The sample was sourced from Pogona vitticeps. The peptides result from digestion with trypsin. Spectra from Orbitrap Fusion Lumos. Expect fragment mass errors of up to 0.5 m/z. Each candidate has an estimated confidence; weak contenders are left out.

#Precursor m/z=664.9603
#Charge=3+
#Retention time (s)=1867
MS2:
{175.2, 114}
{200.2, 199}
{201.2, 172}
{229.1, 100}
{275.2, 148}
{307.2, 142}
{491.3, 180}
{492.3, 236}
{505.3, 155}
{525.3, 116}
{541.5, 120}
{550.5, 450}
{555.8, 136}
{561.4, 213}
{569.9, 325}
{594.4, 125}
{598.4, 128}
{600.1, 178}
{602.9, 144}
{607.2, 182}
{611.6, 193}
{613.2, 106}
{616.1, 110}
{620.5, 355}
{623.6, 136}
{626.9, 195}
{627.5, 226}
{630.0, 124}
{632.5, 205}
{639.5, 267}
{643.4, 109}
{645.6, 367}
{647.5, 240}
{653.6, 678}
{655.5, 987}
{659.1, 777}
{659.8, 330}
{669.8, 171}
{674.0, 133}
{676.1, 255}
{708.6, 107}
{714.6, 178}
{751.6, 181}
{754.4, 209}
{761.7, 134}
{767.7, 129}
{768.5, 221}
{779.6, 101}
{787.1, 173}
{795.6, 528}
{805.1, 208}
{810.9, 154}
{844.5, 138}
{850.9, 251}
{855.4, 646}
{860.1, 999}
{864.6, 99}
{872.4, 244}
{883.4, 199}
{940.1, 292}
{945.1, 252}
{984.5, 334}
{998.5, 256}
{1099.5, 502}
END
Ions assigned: 275.2 -> b_2, 307.2 -> y_2, 491.3 -> b_4, 492.3 -> y_4, 505.3 -> b_8^2, 569.9 -> b_9^2, 620.5 -> b_10^2, 655.5 -> y_5, 659.1 -> prec-H2O^3, 669.8 -> b_11^2, 674.0 -> y_11^2, 751.6 -> b_12^2, 754.4 -> y_6, 795.6 -> y_13^2, 855.4 -> y_7, 860.1 -> y_14^2, 872.4 -> b_7, 940.1 -> y_15^2, 984.5 -> y_8
Peptide call: NC[+57.0215]ESRPQHETVYGQC[+57.0215]K 0.99
Error: +0.6 ppm
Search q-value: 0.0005
Protein: Fetuin-B (FETUB, A0A6J0V010)
Taxon: Pogona vitticeps
Order not fixed by the main ion series: P6-Q7, G13-Q14, C15-K16